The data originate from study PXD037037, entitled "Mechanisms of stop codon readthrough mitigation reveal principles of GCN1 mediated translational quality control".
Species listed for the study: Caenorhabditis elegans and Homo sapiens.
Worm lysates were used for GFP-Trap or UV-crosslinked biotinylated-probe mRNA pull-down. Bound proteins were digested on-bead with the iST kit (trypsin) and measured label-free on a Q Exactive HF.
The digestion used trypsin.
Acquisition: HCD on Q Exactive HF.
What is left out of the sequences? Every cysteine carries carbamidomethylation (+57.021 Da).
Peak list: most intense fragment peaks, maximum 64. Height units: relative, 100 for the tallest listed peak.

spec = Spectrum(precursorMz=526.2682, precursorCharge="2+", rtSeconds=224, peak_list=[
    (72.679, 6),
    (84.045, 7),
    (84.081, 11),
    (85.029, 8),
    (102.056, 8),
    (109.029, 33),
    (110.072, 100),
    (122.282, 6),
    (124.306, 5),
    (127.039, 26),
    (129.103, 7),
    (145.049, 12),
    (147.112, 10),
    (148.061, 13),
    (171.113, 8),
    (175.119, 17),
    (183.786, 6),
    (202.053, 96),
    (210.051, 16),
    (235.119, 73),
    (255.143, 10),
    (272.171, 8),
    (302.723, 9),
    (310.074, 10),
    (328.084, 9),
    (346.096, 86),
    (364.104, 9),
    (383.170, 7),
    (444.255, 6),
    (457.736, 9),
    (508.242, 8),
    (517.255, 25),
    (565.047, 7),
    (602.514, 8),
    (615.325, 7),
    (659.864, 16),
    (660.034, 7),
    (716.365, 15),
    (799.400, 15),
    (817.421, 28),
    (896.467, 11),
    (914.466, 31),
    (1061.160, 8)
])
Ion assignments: 175.119 y1 +R, 272.171 y2 +P, 615.325 y5 +SQQ, 716.365 y6 +T, 817.421 y7 +T, 914.466 y8 +P, 457.736 y8++, 235.119 b2 +HP, 255.143 y2-NH3, 799.400 y7-H2O, 896.467 y8-H2O, 517.255 precursor-H2O++, 84.045 imm. Q-NH3, 110.072 imm. H
Peptide matches:
1. HPTTSQQPR [almost certain, 99%]
Modifications: none
Calculated monoisotopic mass: 1050.5207 Da
Intensity explained: 44%
Bonds covered: 6 of 8
Precursor neutral mass: 1050.522 Da